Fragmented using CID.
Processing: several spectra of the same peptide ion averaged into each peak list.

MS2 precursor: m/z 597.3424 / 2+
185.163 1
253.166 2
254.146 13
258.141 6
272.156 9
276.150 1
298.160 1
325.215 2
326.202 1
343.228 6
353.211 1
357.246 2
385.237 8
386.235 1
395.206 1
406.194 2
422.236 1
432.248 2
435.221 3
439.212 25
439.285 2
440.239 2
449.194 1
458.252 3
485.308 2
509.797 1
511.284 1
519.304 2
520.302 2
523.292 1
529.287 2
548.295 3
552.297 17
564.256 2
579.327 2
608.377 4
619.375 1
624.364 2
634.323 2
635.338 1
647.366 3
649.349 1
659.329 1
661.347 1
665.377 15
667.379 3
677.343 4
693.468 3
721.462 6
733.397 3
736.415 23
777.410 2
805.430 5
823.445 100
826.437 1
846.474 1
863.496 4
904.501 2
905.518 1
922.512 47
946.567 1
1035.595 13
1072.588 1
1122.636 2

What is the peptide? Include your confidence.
{"ASLVSALLYEK": 0.99}

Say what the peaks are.
276.150: y2, 439.212: y3, 552.297: y4, 665.377: y5, 736.415: y6, 823.445: y7, 922.512: y8, 1035.595: y9, 1122.636: y10, 272.156: b3, 458.252: b5, 529.287: b6, 258.141: y2-H2O, 647.366: y5-H2O, 805.430: y7-H2O, 904.501: y8-H2O, 254.146: b3-H2O, 353.211: b4-H2O, 440.239: b5-H2O, 511.284: b6-H2O, 624.364: b7-H2O, 385.237: SALL internal, 406.194: LYE internal, 386.235: SALL internal isotope, 905.518: y8-H2O isotope

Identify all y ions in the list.
y2, y3, y4, y5, y6, y7, y8, y9 and y10.

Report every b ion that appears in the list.
b3, b5 and b6.

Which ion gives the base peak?
The ion y7 accounts for m/z 823.445: the last 7 residues (SALLYEK), charge 1+.

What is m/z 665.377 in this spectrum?
The ion observed at m/z 665.377 is y5. It represents the last 5 residues (LLYEK), charge 1+.